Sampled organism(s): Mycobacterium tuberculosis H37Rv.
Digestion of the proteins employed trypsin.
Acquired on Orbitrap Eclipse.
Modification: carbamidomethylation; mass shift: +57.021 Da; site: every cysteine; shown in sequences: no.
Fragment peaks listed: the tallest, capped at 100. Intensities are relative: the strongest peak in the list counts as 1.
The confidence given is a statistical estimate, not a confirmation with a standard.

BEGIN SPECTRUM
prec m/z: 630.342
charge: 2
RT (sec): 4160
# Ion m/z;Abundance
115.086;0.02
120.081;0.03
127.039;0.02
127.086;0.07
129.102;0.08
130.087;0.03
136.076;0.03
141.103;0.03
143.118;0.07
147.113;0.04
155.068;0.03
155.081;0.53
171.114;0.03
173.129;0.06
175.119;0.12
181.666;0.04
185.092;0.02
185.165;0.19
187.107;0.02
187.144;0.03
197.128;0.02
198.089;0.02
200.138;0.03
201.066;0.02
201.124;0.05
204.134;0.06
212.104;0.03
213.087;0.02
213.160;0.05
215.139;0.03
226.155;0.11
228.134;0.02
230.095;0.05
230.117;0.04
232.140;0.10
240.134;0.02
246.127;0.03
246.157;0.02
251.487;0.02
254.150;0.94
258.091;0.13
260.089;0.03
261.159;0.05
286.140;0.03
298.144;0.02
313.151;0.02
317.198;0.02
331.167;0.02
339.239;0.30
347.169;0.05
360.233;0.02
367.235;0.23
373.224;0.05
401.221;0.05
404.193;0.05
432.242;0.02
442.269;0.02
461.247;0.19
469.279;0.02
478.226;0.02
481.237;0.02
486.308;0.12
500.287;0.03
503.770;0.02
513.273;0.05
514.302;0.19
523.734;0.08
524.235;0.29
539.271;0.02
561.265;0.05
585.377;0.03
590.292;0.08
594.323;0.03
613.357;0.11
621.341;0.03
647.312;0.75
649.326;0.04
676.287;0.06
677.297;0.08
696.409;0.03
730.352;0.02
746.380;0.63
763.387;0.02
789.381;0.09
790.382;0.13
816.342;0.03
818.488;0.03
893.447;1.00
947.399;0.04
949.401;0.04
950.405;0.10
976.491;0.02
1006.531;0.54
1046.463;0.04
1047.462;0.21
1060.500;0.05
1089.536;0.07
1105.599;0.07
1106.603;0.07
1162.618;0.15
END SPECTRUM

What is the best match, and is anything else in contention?
PGVIFVGEGSAAR
Match confidence: 99%

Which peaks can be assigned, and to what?
120.081 [Imm-F], 127.086 [a2+], 155.081 [b2+], 175.119 [y1+], 185.165 [int VI-CO], 213.160 [int VI], 226.155 [a3+], 246.157 [y2+], 254.150 [b3+], 261.159 [int IF], 286.140 [int VGE], 339.239 [a4+], 367.235 [b4+], 461.247 [y5+], 486.308 [a5+], 503.770 [y10++], 514.302 [b5+], 590.292 [y6+], 621.341 [precursor-H2O++], 647.312 [y7+], 746.380 [y8+], 893.447 [y9+], 1006.531 [y10+], 1105.599 [y11+], 1106.603 [y11+ isotope], 1162.618 [y12+]

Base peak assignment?
What appears at m/z 893.447 is y9+, namely the last 9 residues (FVGEGSAAR), charge 1+.

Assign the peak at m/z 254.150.
For m/z 254.150, the assignment is b3+: the first 3 residues (PGV), charge 1+.

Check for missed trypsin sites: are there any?
Zero missed sites.